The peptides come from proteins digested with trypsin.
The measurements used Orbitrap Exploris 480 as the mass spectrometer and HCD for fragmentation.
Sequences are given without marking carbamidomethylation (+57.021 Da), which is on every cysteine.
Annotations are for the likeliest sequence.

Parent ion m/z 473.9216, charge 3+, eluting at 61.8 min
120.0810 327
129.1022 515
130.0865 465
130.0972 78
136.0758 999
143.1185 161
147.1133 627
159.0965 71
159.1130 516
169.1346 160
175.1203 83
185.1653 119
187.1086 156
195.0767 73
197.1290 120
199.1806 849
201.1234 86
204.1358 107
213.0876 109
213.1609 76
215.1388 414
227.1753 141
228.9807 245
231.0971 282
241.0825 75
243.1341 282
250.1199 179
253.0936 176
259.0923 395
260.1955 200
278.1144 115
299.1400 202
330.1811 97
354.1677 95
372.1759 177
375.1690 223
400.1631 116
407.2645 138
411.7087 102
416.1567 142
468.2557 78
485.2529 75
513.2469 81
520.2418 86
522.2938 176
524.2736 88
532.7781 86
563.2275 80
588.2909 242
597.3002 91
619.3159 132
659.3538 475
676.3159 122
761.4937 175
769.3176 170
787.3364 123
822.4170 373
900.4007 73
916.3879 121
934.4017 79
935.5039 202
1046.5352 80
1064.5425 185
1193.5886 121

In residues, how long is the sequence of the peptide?
11 residues long.

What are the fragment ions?
y1 +K = 147.11 | y2 +L = 260.20 | y3 +F = 407.26 | y3++ = 204.14 | y4 +D = 522.29 | y5 +H = 659.35 | y5++ = 330.18 | y6 +Y = 822.42 | y6++ = 411.71 | y7 +L = 935.50 | y7++ = 468.26 | y8 +E = 1064.54 | y8++ = 532.78 | y9 +E = 1193.59 | y9++ = 597.30 | b2 +II = 227.18 | b4 +EE = 485.25 | y1-H2O = 129.10 | y1-NH3 = 130.09 | y8-H2O = 1046.54 | y9-H2O++ = 588.29 | a2 = 199.18 | int(IE-CO) = 215.14 | int(EE-CO) = 231.10 | int(EE-H2O) = 241.08 | int(IE) = 243.13 | int(HD) = 253.09 | int(EE) = 259.09 | int(IEE-H2O) = 354.17 | int(IEE) = 372.18 | int(HDF) = 400.16 | int(YHD) = 416.16 | int(HDFL) = 513.25 | int(YHDF) = 563.23 | Imm-F = 120.08 | Imm-Y = 136.08

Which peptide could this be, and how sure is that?
IIEELYHDFLK (confidence 99%)

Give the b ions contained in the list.
b2 and b4.

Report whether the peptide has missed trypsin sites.
No missed cleavages.

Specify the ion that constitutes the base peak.
m/z: 136.0758 | Ion: Imm-Y | Description: the immonium ion of tyrosine